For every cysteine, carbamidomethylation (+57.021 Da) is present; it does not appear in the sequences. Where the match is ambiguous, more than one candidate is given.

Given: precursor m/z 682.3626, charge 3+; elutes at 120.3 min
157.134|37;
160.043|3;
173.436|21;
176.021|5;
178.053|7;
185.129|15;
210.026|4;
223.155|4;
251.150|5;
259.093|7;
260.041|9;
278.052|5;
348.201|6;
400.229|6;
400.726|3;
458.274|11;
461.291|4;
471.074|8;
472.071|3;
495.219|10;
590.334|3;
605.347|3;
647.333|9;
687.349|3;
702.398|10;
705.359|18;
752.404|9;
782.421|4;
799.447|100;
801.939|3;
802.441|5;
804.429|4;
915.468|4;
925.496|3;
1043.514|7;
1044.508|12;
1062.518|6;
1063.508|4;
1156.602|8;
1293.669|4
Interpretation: ALEEVPIHIEDPPFPSVR, 99%
Modifications: none; Precursor mass error: +1.5 ppm; Source protein: F-actin-uncapping protein LRRC16A (Carmil1, Q6EDY6); Position in protein: 949-966; Precursor neutral mass: 2044.066 Da; Order not fixed by the main ion series: A1-L2, V5-I7, E10-D11, P15-R18
Labelled peaks:
157.134|37 a2;
160.043|3 ?;
173.436|21 ?;
176.021|5 ?;
178.053|7 ?;
185.129|15 b2;
210.026|4 ?;
223.155|4 internal IH-28;
251.150|5 internal IH;
259.093|7 internal EE;
260.041|9 ?;
278.052|5 ?;
348.201|6 internal PIH;
400.229|6 y7(2+);
400.726|3 ?;
458.274|11 y4;
461.291|4 internal PIHI;
471.074|8 ?;
472.071|3 ?;
495.219|10 internal HIED;
590.334|3 internal PIHIE;
605.347|3 y5;
647.333|9 y11(2+);
687.349|3 ?;
702.398|10 y6;
705.359|18 internal PIHIED;
752.404|9 ?;
782.421|4 y7-17;
799.447|100 y7;
801.939|3 y14(2+);
802.441|5 y14(2+) M+1;
804.429|4 ?;
915.468|4 ?;
925.496|3 ?;
1043.514|7 y9;
1044.508|12 ?;
1062.518|6 ?;
1063.508|4 ?;
1156.602|8 y10;
1293.669|4 y11

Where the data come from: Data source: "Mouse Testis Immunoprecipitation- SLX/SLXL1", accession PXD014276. Sample species: Mus musculus. Conditions of this sample: material: testis lysate; treatment: SLX/SLXL1 antibody immunoprecipitation. Digestion of the proteins employed trypsin. Fragmentation mode: HCD.